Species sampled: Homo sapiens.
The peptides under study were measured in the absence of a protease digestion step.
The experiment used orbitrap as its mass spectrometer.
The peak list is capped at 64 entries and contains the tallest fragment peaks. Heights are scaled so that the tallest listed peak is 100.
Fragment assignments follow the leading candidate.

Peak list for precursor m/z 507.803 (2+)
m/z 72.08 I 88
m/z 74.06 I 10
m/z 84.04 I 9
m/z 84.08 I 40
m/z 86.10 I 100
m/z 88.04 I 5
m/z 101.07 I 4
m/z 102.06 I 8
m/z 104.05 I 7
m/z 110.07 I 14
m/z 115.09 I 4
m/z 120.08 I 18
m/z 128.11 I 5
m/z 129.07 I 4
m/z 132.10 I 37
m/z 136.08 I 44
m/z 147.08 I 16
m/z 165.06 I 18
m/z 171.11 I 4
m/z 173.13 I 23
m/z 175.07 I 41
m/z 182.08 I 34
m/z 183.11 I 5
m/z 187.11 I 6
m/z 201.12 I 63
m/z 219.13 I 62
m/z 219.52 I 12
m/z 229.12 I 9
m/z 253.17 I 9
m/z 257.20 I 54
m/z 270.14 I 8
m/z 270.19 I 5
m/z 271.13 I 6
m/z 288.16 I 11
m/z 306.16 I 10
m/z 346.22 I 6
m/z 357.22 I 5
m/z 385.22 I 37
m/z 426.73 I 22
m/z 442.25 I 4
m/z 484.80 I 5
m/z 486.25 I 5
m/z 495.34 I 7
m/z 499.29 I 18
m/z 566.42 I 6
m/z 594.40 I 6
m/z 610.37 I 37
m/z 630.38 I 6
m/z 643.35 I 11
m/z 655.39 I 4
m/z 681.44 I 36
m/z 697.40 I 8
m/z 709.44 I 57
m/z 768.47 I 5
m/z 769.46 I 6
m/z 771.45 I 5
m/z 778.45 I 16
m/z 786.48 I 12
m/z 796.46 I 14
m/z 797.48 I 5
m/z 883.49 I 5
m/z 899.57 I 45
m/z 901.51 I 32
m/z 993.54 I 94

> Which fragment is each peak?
{"imm(V)": 72.08, "imm(K-NH3)": 84.08, "imm(L/I)": 86.10, "a(1)": 88.04, "y(1)": 132.10, "internal SS-CO": 147.08, "internal SS": 175.07, "internal VS": 187.11, "a(2)": 201.12, "y(2)": 219.13, "b(2)": 229.12, "internal IR": 270.19, "y(3)-H2O": 288.16, "y(3)": 306.16, "b(6)-H2O++": 346.22, "a(3)": 357.22, "b(3)": 385.22, "b(8)++": 442.25, "internal IRPK": 495.34, "precursor-NH3++": 499.29, "b(5)": 610.37, "y(6)": 630.38, "a(6)": 681.44, "b(6)": 709.44, "y(7)-H2O": 768.47, "y(7)-NH3": 769.46, "b(7)-H2O": 778.45, "y(7)": 786.48, "b(7)": 796.46, "b(8)": 883.49, "y(8)": 899.57}

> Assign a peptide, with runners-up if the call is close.
DIRPKVSSL
Reliability: 99%
Also possible: none close

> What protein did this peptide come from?
Solute carrier family 12 member 4 (SLC12A4, Q9UP95), residues 74 to 82.

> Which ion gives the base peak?
It is imm(L/I) at m/z 86.10: the immonium ion of leucine or isoleucine.

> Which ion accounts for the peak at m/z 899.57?
Peak at m/z 899.57, assigned y(8): the last 8 residues (IRPKVSSL), charge 1+.